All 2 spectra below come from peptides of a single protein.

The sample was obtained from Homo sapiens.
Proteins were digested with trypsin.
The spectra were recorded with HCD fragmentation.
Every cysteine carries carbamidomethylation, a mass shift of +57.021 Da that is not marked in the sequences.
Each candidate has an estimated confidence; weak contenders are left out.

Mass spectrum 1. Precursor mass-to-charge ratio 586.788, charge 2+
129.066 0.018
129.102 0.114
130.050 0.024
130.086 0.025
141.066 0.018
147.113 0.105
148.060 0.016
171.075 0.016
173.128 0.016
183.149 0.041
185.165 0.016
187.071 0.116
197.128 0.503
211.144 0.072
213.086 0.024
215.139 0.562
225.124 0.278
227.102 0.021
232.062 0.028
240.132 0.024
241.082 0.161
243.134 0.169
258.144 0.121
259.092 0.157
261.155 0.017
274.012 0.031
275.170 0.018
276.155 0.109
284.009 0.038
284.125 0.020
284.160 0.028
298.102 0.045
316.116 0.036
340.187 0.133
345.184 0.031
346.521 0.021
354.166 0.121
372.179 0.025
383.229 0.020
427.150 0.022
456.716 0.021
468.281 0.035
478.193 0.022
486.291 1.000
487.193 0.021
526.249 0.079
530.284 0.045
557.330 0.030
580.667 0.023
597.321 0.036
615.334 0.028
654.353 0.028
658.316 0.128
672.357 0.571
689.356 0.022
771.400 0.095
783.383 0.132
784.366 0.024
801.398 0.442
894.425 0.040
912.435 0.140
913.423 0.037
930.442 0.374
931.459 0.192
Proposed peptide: ELEQ(+0.98)GEPLEK
Confidence: 99%
Runners-up: n/a
Marked peaks:
y1	147.11
y2	276.16
y4	486.29
y5	615.33
y6	672.36
y7	801.40
y8	930.44
b2	243.13
b3	372.18
y1-H2O	129.10
y1-NH3	130.09
y2-H2O	258.14
y4-H2O	468.28
y5-H2O	597.32
y7-H2O	783.38
y7-NH3	784.37
y8-H2O	912.44
y8-NH3	913.42
y8-H2O²⁺	456.72
b2-H2O	225.12
b3-H2O	354.17
a2	215.14
int PL-CO	183.15
int Q(+0.98)G	187.07
int PL	211.14
int EP	227.10
int EQ(+0.98)-H2O	241.08
int EQ(+0.98)	259.09
int GEP	284.13
int EQ(+0.98)G-H2O	298.10
int EQ(+0.98)G	316.12
int EPL	340.19

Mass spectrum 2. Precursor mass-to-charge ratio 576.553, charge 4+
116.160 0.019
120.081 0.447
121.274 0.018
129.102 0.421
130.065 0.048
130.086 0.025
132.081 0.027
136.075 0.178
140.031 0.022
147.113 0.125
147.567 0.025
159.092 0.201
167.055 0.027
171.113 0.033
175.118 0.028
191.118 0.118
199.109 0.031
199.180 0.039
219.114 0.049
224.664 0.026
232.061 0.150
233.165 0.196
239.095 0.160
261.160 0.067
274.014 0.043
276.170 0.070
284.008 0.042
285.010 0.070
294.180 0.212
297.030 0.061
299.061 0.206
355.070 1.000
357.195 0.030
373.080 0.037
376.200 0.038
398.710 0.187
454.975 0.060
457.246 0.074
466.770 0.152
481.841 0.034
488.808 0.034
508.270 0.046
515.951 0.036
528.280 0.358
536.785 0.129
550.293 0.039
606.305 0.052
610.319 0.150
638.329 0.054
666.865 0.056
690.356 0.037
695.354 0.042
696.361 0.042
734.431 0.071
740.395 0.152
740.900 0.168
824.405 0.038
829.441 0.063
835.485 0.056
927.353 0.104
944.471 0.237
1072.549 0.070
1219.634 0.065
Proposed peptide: AFKQYWFIFKDTSIAYFK
Confidence: 99%
Runners-up: n/a
Marked peaks:
y1	147.11
y2	294.18
y3	457.25
y4	528.28
y7	829.44
y8	944.47
y9²⁺	536.79
y10	1219.63
y10²⁺	610.32
y11²⁺	666.87
y12²⁺	740.40
b2	219.11
b5	638.33
b6	824.41
y1-H2O	129.10
y1-NH3	130.09
y2-H2O	276.17
a2	191.12
int FI-CO	233.17
int FI	261.16
int KQYW	606.31
immonium F	120.08
immonium Y	136.08
immonium W	159.09
y12²⁺ iso1	740.90

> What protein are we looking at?
Fermitin family homolog 1 (FERMT1, Q9BQL6).

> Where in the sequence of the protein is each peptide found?
AFKQYWFIFKDTSIAYFK (388-405), ELEQGEPLEK (408-417).

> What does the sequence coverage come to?
A total of 28 of 677 residues (4%).